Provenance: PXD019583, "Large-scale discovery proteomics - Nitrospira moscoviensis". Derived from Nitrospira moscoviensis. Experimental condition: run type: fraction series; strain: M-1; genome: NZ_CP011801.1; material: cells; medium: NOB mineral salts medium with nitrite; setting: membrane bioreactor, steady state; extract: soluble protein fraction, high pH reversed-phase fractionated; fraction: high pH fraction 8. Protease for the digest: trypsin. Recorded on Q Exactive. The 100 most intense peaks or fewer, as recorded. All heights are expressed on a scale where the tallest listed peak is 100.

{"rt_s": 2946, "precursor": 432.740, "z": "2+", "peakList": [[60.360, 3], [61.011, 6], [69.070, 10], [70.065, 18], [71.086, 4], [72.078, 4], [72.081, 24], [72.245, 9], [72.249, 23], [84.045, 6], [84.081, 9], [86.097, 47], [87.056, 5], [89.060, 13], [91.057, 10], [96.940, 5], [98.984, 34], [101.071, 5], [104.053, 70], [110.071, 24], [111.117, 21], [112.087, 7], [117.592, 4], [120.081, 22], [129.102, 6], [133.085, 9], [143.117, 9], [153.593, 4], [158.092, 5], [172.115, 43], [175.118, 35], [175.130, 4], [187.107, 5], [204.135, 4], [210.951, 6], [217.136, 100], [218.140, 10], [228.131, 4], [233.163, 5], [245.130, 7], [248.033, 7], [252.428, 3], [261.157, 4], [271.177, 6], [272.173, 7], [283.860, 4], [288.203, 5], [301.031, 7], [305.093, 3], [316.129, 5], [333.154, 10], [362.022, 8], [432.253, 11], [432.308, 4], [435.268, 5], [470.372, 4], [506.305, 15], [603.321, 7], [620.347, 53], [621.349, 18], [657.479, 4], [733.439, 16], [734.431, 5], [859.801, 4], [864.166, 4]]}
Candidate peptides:
1. MLNAFLR - firm, 99%
Molecular formula: C39H65N11O9S
Calculated mass: 863.4687 Da
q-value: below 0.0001
Source protein: Ribosomal protein S23 (NITMOv2_3481, A0A0K2GFZ1)
Location: 106-112
Precursor neutral mass: 863.465 Da
Order not shown by the fragments: M1-L2
Fragment annotation: 175.118 = y(1), 288.203 = y(2), 435.268 = y(3), 506.305 = y(4), 620.347 = y(5), 245.130 = b(2), 158.092 = y(1)-NH3, 271.177 = y(2)-NH3, 603.321 = y(5)-NH3, 217.136 = a(2), 228.131 = int LN, 233.163 = int FL-CO, 261.157 = int FL, 333.154 = int NAF, 86.097 = imm(L/I), 87.056 = imm(N), 104.053 = imm(M), 112.087 = imm(R-NH3), 120.081 = imm(F), 218.140 = a(2) isotope, 621.349 = y(5) isotope